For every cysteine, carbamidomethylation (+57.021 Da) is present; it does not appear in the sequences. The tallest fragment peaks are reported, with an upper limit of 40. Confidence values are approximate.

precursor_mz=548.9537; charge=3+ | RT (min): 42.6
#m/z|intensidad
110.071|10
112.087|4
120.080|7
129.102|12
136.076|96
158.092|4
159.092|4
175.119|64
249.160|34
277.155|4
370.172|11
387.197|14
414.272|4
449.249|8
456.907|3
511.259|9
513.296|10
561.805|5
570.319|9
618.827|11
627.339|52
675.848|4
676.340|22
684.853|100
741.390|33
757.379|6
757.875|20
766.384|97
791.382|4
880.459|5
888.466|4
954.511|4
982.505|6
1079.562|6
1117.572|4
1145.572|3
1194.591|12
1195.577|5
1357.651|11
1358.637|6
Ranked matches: {"IYDNNKRPSGIPDR": "99%"}
Mods: none
Elemental formula: C70H113N23O23
Error: +0.8 ppm
Intensity explained: 87%
Backbone bonds with an ion: 10 of 13
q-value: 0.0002
Source protein: Immunoglobulin lambda variable 1-51 (IGLV1-51, P01701)
Organism: Homo sapiens
Precursor neutral mass: 1643.839 Da
Peak annotations: 175.119 y1, 387.197 y3, 741.390 y7, 449.249 y8^2, 513.296 y9^2, 570.319 y10^2, 627.339 y11^2, 684.853 y12^2, 456.907 y12^3, 766.384 y13^2, 511.259 y13^3, 277.155 b2, 1145.572 b10, 158.092 y1-NH3, 370.172 y3-NH3, 880.459 y8-NH3, 561.805 y10-NH3^2, 618.827 y11-NH3^2, 675.848 y12-H2O^2, 676.340 y12-NH3^2, 757.379 y13-H2O^2, 757.875 y13-NH3^2, 249.160 a2, 1117.572 a10, 112.087 imm. R-NH3, 136.076 imm. Y

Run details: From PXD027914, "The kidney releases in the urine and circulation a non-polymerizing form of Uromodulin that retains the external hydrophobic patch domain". The biological material was derived from Homo sapiens. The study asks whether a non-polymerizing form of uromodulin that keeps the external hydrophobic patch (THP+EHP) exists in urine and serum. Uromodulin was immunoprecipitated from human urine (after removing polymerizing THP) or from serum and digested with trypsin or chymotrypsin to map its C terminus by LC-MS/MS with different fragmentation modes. Sample details: material: urine; method: Orbitrap Exploris 480, FAIMS 3 compensation voltages, 180 min gradient. The protease used was trypsin. Acquired with HCD fragmentation.